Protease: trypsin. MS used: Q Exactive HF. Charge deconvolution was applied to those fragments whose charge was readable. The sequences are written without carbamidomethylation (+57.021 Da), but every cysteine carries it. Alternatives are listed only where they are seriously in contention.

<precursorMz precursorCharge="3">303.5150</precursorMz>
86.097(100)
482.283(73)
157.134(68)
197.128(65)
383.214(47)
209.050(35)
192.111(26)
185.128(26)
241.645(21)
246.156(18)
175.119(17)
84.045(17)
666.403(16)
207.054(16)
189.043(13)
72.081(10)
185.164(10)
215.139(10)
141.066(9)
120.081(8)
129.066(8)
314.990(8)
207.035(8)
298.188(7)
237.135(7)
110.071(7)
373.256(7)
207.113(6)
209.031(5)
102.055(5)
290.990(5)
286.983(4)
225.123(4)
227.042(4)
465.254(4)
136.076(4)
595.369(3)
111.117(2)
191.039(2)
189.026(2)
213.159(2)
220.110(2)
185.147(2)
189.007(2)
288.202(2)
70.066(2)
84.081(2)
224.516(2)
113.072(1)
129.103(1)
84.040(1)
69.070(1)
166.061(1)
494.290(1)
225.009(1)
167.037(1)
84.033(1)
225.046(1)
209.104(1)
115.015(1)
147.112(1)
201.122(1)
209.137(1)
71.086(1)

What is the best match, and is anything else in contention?
* ELAIVHAR [99%]

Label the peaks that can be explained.
175.119 → y1
246.156 → y2
383.214 → y3
192.111 → y3++
482.283 → y4
241.645 → y4++
595.369 → y5
298.188 → y5++
666.403 → y6
465.254 → y4-NH3
225.123 → b2-H2O
102.055 → a1
215.139 → a2
157.134 → int LA-CO
185.128 → int LA
185.164 → int IV-CO
209.104 → int HA
209.137 → int VH-CO
213.159 → int IV
237.135 → int VH
72.081 → immonium V
84.045 → immonium E-H2O
86.097 → immonium L/I
110.071 → immonium H

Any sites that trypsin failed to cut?
No, none.